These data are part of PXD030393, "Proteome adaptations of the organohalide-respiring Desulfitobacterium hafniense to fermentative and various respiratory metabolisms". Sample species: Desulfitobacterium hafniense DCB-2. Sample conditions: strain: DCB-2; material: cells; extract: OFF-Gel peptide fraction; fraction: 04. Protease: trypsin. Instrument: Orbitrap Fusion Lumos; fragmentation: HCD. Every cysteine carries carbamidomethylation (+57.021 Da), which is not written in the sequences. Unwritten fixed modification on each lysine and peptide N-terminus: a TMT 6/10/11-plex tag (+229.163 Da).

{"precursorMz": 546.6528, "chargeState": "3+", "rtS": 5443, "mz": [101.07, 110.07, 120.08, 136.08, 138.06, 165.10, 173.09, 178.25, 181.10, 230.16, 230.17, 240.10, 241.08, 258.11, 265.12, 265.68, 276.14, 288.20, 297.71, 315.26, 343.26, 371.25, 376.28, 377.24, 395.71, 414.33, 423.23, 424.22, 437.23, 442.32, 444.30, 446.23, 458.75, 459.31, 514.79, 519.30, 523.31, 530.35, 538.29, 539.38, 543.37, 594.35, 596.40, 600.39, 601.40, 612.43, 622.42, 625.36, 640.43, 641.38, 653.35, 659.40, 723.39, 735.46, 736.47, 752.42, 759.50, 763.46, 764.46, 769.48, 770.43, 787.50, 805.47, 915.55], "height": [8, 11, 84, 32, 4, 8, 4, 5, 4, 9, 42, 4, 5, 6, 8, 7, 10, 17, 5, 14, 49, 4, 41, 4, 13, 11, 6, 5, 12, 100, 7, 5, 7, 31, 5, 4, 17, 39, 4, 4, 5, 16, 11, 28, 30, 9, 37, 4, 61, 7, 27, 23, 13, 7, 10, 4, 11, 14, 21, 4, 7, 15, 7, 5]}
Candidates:
- LVPTFQEAM[+15.9949]K - very strong
Mods: oxidation on M9
Elemental formula: C69[13C]8H126N14[15N]2O20S
Error: +6.2 ppm
Share of listed intensity explained: 63%
Protein match: 4Fe-4S ferredoxin-type domain-containing protein (Dhaf_2910, B8FYL0)
Residues: 240-249
Organism: Desulfitobacterium hafniense
Observed mass: 1636.937 Da
Explained peaks: imm Q (101.07); imm F (120.08); whole tag (230.17); int QE-H2O (240.10); int QE (258.11); int FQ (276.14); a_1 (315.26); b_1 (343.26); y_1 (376.28); a_2 (414.33); b_2 (442.32); y_2-CH4SO (459.31); y_2 (523.31); y_3-CH4SO (530.35); b_3 (539.38); y_3 (594.35); a_4 (612.43); b_4-H2O (622.42); b_4 (640.43); y_4-CH4SO (659.40); y_4 (723.39); a_5 (759.50); b_5-H2O (769.48); b_5 (787.50); b_6 (915.55)